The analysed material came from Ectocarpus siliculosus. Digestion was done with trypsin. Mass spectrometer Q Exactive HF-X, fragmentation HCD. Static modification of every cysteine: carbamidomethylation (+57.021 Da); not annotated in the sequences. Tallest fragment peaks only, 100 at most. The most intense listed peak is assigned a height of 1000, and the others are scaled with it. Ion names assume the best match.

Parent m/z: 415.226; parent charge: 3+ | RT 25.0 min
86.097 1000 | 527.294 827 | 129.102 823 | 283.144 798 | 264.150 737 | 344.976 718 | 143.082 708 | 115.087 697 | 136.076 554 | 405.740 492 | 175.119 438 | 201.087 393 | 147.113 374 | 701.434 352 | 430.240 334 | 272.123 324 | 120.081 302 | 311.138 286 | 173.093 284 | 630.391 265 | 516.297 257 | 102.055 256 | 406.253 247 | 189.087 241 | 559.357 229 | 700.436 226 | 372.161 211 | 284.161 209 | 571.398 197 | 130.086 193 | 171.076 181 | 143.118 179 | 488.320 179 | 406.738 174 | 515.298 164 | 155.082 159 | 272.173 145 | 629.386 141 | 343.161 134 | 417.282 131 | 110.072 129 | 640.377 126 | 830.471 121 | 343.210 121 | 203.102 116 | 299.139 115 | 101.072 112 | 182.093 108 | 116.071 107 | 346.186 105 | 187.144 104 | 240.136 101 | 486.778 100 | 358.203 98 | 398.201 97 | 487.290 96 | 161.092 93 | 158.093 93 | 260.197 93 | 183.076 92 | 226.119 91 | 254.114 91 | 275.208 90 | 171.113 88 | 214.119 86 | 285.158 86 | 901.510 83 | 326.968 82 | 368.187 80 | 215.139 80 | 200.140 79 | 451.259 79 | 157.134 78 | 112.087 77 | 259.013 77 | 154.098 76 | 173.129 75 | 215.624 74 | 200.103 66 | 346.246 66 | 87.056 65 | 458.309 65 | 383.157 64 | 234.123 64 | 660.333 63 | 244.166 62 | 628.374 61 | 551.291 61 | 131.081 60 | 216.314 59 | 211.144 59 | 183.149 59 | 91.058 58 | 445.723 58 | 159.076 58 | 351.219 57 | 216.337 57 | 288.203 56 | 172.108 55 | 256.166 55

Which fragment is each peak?
  147.113 y1
  275.208 y2
  346.246 y3
  417.282 y4
  488.320 y5
  559.357 y6
  630.391 y7
  701.434 y8
  351.219 y8++
  830.471 y9
  901.510 y10
  451.259 y10++
  486.778 y11++
  143.082 b2
  272.123 b3
  343.161 b4
  129.102 y1-H2O
  130.086 y1-NH3
  406.738 y9-H2O++
  254.114 b3-H2O
  115.087 a2
  214.119 internal AAA
  285.158 internal AAAA
  102.055 immonium E

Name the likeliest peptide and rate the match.
AAEAAEAAAAAAKK, 0.99

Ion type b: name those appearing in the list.
b2, b3 and b4.

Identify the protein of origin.
Uncharacterized protein (Esi_0071_0111, D7G657), residues 253 to 266.